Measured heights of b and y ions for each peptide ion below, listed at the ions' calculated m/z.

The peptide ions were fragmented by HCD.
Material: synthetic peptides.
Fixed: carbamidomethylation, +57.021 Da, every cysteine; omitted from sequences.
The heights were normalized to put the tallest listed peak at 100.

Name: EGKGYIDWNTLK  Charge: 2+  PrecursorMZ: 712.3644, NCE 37
- 147.113 ... 100.0 [y1]
- 187.071 ... 4.0 [b2]
- 260.197 ... 69.0 [y2]
- 315.166 ... 13.0 [b3]
- 361.245 ... 73.0 [y3]
- 372.188 ... 44.0 [b4]
- 475.224 ... 4.0 [b8^2+]
- 475.287 ... 61.0 [y4]
- 532.246 ... 4.0 [b9^2+]
- 535.251 ... 28.0 [b5]
- 619.332 ... 7.0 [y10^2+]
- 648.335 ... 20.0 [b6]
- 661.367 ... 100.0 [y5]
- 763.362 ... 30.0 [b7]
- 776.394 ... 79.0 [y6]
- 889.478 ... 63.0 [y7]
- 949.441 ... 8.0 [b8]
- 1052.541 ... 26.0 [y8]
- 1063.484 ... 7.0 [b9]
- 1109.563 ... 81.0 [y9]
- 1164.532 ... 4.0 [b10]

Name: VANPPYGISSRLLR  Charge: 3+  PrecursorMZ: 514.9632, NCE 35
- 171.113 ... 21.0 [b2]
- 175.119 ... 26.0 [y1]
- 285.156 ... 9.0 [b3]
- 288.203 ... 3.0 [y2]
- 401.287 ... 2.0 [y3]
- 422.772 ... 2.0 [y7^2+]
- 451.283 ... 10.0 [y8^2+]
- 532.814 ... 18.0 [y9^2+]
- 581.341 ... 95.0 [y10^2+]
- 629.867 ... 100.0 [y11^2+]
- 686.888 ... 30.0 [y12^2+]
- 722.407 ... 14.0 [y13^2+]
- 1161.674 ... 2.0 [y10]

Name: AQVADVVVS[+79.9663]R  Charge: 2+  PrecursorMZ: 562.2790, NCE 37
- 175.119 ... 11.0 [y1]
- 200.103 ... 100.0 [b2]
- 299.171 ... 16.0 [b3]
- 485.235 ... 2.0 [b5]
- 540.254 ... 1.0 [y4]
- 754.349 ... 2.0 [y6]
- 825.387 ... 5.0 [y7]
- 924.455 ... 3.0 [y8]

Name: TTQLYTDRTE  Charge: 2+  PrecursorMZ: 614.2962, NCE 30
- 148.060 ... 35.0 [y1]
- 203.103 ... 15.0 [b2]
- 331.161 ... 22.0 [b3]
- 392.677 ... 4.0 [y6^2+]
- 405.209 ... 13.0 [y3]
- 444.245 ... 10.0 [b4]
- 490.246 ... 4.0 [b8^2+]
- 513.249 ... 3.0 [y8^2+]
- 520.236 ... 16.0 [y4]
- 621.284 ... 57.0 [y5]
- 784.347 ... 100.0 [y6]
- 897.431 ... 58.0 [y7]
- 1025.490 ... 30.0 [y8]

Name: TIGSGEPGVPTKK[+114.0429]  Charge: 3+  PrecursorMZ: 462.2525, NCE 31
- 215.139 ... 10.0 [b2]
- 261.156 ... 7.0 [y1]
- 272.160 ... 2.0 [b3]
- 294.179 ... 34.0 [y4^2+]
- 389.251 ... 14.0 [y2]
- 416.214 ... 1.0 [b5]
- 420.751 ... 11.0 [y7^2+]
- 490.298 ... 8.0 [y3]
- 545.257 ... 8.0 [b6]
- 587.351 ... 100.0 [y4]
- 686.420 ... 3.0 [y5]
- 699.331 ... 19.0 [b8]
- 743.441 ... 4.0 [y6]
- 798.399 ... 2.0 [b9]
- 840.494 ... 21.0 [y7]

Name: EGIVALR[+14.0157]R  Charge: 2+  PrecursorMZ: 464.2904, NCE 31
- 175.119 ... 66.0 [y1]
- 187.071 ... 31.0 [b2]
- 265.182 ... 5.0 [y4^2+]
- 300.155 ... 33.0 [b3]
- 314.716 ... 22.0 [y5^2+]
- 345.236 ... 5.0 [y2]
- 371.258 ... 13.0 [y6^2+]
- 399.224 ... 4.0 [b4]
- 399.769 ... 100.0 [y7^2+]
- 458.320 ... 9.0 [y3]
- 470.261 ... 7.0 [b5]
- 529.357 ... 23.0 [y4]
- 583.345 ... 2.0 [b6]
- 628.425 ... 22.0 [y5]
- 753.462 ... 22.0 [b7]
- 798.531 ... 3.0 [y7]

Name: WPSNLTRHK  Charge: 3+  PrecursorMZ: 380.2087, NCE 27
- 147.113 ... 9.0 [y1]
- 284.172 ... 4.0 [y2]
- 327.706 ... 2.0 [y5^2+]
- 384.727 ... 9.0 [y6^2+]
- 428.243 ... 19.0 [y7^2+]
- 440.273 ... 5.0 [y3]
- 476.770 ... 100.0 [y8^2+]
- 496.757 ... 5.0 [b8^2+]
- 541.320 ... 15.0 [y4]
- 654.405 ... 6.0 [y5]
- 768.448 ... 12.0 [y6]
- 855.480 ... 15.0 [y7]

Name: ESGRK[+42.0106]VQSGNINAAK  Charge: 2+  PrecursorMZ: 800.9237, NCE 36
- 147.113 ... 59.0 [y1]
- 218.150 ... 74.0 [y2]
- 289.187 ... 52.0 [y3]
- 403.230 ... 53.0 [y4]
- 430.204 ... 10.0 [b4]
- 543.270 ... 43.0 [b10^2+]
- 599.812 ... 25.0 [b11^2+]
- 600.310 ... 15.0 [b5]
- 692.352 ... 29.0 [b13^2+]
- 699.378 ... 45.0 [b6]
- 736.402 ... 8.0 [y14^2+]
- 774.410 ... 10.0 [y8]
- 827.437 ... 54.0 [b7]
- 914.469 ... 13.0 [b8]
- 971.490 ... 34.0 [b9]
- 1085.533 ... 100.0 [b10]
- 1198.617 ... 29.0 [b11]
- 1312.660 ... 38.0 [b12]
- 1383.698 ... 12.0 [b13]

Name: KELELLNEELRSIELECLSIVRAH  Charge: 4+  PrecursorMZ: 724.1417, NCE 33
- 156.077 ... 32.0 [y1]
- 227.114 ... 5.0 [y2]
- 228.138 ... 1.0 [y6^3+]
- 241.645 ... 2.0 [y4^2+]
- 258.145 ... 6.0 [b2]
- 298.187 ... 7.0 [y5^2+]
- 341.703 ... 20.0 [y6^2+]
- 371.229 ... 6.0 [b3]
- 383.215 ... 12.0 [y3]
- 398.245 ... 9.0 [y7^2+]
- 478.261 ... 10.0 [y8^2+]
- 482.283 ... 44.0 [y4]
- 485.266 ... 3.0 [b8^2+]
- 500.271 ... 5.0 [b4]
- 542.782 ... 3.0 [y9^2+]
- 566.309 ... 1.0 [b14^3+]
- 595.367 ... 33.0 [y5]
- 599.324 ... 5.0 [y10^2+]
- 613.356 ... 8.0 [b5]
- 663.845 ... 2.0 [y11^2+]
- 682.399 ... 100.0 [y6]
- 720.387 ... 4.0 [y12^2+]
- 726.440 ... 6.0 [b6]
- 727.896 ... 6.0 [b12^2+]
- 784.438 ... 7.0 [b13^2+]
- 795.484 ... 23.0 [y7]
- 798.765 ... 1.0 [y20^3+]
- 841.954 ... 2.0 [y14^2+]
- 848.959 ... 39.0 [b14^2+]
- 889.818 ... 3.0 [b22^3+]
- 898.496 ... 2.0 [y15^2+]
- 905.501 ... 19.0 [b15^2+]
- 913.497 ... 3.0 [b23^3+]
- 955.514 ... 13.0 [y8]
- 963.017 ... 2.0 [y16^2+]
- 969.525 ... 1.0 [b8]
- 970.023 ... 25.0 [b16^2+]
- 1027.539 ... 2.0 [y17^2+]
- 1050.038 ... 8.0 [b17^2+]
- 1084.557 ... 9.0 [y9]
- 1098.568 ... 1.0 [b9]
- 1141.102 ... 5.0 [y19^2+]
- 1150.096 ... 1.0 [b19^2+]
- 1197.641 ... 4.0 [y10]

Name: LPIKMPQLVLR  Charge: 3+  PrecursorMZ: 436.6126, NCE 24
- 211.144 ... 13.9 [b2]
- 288.203 ... 5.6 [y2]
- 363.237 ... 8.3 [y6^2+]
- 387.271 ... 19.4 [y3]
- 404.741 ... 8.3 [b7^2+]
- 428.757 ... 2.8 [y7^2+]
- 492.805 ... 33.3 [y8^2+]
- 500.355 ... 22.2 [y4]
- 549.347 ... 36.1 [y9^2+]
- 597.873 ... 100.0 [y10^2+]
- 725.467 ... 36.1 [y6]
- 856.507 ... 19.4 [y7]
- 984.602 ... 11.1 [y8]